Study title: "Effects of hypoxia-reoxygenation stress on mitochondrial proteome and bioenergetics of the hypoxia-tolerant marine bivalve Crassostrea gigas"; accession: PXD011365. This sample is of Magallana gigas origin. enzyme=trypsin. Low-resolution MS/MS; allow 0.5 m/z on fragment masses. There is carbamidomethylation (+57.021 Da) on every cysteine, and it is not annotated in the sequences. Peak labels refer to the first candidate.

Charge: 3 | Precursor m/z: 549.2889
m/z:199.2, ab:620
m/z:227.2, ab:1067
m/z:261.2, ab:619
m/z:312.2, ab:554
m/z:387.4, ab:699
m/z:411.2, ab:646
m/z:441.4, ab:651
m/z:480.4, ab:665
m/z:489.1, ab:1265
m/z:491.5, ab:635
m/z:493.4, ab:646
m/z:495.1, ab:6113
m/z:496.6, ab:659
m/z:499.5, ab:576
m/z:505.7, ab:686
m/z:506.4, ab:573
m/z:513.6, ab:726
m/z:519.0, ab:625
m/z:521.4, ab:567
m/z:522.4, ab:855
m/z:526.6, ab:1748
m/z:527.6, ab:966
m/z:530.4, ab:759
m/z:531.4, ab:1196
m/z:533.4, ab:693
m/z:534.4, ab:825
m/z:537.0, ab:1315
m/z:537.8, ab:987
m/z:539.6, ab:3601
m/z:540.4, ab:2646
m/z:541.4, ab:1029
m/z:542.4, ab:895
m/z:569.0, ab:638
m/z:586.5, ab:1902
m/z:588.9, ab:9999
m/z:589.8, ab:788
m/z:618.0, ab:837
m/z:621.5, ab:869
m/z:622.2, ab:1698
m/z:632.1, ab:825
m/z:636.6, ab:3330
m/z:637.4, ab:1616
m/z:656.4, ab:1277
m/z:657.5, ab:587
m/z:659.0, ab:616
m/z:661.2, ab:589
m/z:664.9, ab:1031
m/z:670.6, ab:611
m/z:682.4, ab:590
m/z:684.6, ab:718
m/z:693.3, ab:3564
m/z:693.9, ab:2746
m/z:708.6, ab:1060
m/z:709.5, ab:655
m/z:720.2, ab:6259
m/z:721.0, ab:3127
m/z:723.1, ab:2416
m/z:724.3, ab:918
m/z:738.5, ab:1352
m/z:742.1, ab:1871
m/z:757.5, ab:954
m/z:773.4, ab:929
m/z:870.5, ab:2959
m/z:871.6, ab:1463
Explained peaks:
- 495.1: y13+++
- 693.3: y12++ or b12++
- 636.6: y11++ or y6+
- 586.5: y10++
- 742.1: y13++
- 773.4: y7+
- 534.4: b9++
- 387.4: y7++
- 480.4: y4+
- 493.4: y9++
- 261.2: b2+
Peptide matches:
1) YPLTWVIHGVSMSR [90%]
PTMs: none
Calculated mass: 1644.8446 Da
Bonds covered: 7 of 13
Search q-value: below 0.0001
Precursor neutral mass: 1644.845 Da